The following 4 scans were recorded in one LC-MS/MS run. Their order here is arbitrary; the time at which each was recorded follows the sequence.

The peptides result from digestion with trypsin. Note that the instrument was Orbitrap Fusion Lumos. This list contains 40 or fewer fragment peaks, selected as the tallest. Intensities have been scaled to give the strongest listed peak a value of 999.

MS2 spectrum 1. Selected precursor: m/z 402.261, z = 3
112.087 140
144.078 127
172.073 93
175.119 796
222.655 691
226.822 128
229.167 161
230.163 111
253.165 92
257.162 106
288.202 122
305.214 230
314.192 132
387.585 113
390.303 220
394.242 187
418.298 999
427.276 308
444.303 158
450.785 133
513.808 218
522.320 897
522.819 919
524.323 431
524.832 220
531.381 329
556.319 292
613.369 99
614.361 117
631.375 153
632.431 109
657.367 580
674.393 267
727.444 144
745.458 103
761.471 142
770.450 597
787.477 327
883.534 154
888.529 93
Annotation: 175.119 [y1+ +R], 444.303 [y3+ +IR], 222.655 [y3++], 674.393 [y5+ +TE], 787.477 [y6+ +L], 394.242 [y6++], 418.298 [b1+ +[+304.2071]-L], 531.381 [b2+ +L], 632.431 [b3+ +T], 761.471 [b4+ +E], 314.192 [y2-NH3+], 427.276 [y3-NH3+], 556.319 [y4-NH3+], 657.367 [y5-NH3+], 770.450 [y6-NH3+], 390.303 [a1+], 112.087 [R-NH3 immonium], 305.214 [tag ion]
Candidates:
1. [+304.2071]-LLTEIRR (almost certain)
Retention time: 56.7 min

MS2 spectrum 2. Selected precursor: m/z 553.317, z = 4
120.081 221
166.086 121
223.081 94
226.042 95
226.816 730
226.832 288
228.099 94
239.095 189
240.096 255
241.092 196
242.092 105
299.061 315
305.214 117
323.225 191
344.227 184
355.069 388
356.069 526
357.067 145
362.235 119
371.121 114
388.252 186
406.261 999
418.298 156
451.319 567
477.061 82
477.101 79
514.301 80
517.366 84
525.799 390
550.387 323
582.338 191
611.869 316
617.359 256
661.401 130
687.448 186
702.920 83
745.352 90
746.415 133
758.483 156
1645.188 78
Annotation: 451.319 [y1+ +K[+304.2071]], 550.387 [y2+ +V], 687.448 [y3+ +H], 344.227 [y3++], 758.483 [y4+ +A], 525.799 [y6++ +YE], 582.338 [y7++ +I], 406.261 [b1+ +[+304.2071]-T], 746.415 [b4+ +PWG], 661.401 [a3+], 305.214 [tag ion]
Candidates:
1. [+304.2071]-TPWGSTIIYEAHVK[+304.2071] (almost certain)
Retention time: 75.5 min

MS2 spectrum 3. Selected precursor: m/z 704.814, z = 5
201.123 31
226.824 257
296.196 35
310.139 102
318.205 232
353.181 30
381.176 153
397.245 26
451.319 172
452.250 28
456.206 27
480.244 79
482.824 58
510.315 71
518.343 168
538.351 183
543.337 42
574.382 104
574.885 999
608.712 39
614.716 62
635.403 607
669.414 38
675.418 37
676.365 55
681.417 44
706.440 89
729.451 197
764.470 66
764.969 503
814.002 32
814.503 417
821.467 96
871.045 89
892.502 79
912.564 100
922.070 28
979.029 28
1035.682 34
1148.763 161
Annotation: 451.319 [y1+ +K[+304.2071]], 538.351 [y2+ +S], 635.403 [y3+ +P], 318.205 [y3++], 706.440 [y4+ +A], 821.467 [y5+ +D], 892.502 [y6+ +A], 482.824 [b3++ +[+304.2071]-QK[+304.2071]V], 1035.682 [b4+ +A], 518.343 [b4++], 1148.763 [b5+ +L], 574.885 [b5++], 729.451 [b8++ +PPD], 764.969 [b9++ +A], 814.503 [b10++ +V], 871.045 [b11++ +L], 912.564 [b12-H2O++], 201.123 [int(TV)], 310.139 [int(PPD)], 381.176 [int(PPDA)], 480.244 [int(PPDAV)]
Candidates:
1. [+304.2071]-QK[+304.2071]VALPPDAVLTVTLSDASLADAPSK[+304.2071] (almost certain)
Retention time: 86.7 min

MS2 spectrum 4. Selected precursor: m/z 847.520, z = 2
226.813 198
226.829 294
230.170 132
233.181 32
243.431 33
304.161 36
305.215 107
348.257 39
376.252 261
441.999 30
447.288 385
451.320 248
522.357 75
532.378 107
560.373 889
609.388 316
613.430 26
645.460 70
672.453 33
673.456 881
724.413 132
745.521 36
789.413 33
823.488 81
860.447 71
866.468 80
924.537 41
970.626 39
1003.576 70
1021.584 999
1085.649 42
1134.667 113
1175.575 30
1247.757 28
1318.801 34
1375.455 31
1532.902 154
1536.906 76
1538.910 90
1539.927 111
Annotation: 451.320 [y1+ +K[+304.2071]], 522.357 [y2+ +A], 609.388 [y3+ +S], 724.413 [y4+ +D], 823.488 [y5+ +V], 924.537 [y6+ +T], 1021.584 [y7+ +P], 1134.667 [y8+ +I], 1247.757 [y9+ +L], 1318.801 [y10+ +A], 376.252 [b1+ +[+304.2071]-A], 447.288 [b2+ +A], 560.373 [b3+ +L], 673.456 [b4+ +I], 970.626 [b7+ +PTV], 1085.649 [b8+ +D], 1003.576 [y7-H2O+], 348.257 [a1+], 532.378 [a3+], 645.460 [a4+], 305.215 [tag ion]
Candidates:
1. [+304.2071]-AALIPTVDSAK[+304.2071] (almost certain)
Retention time: 69.3 min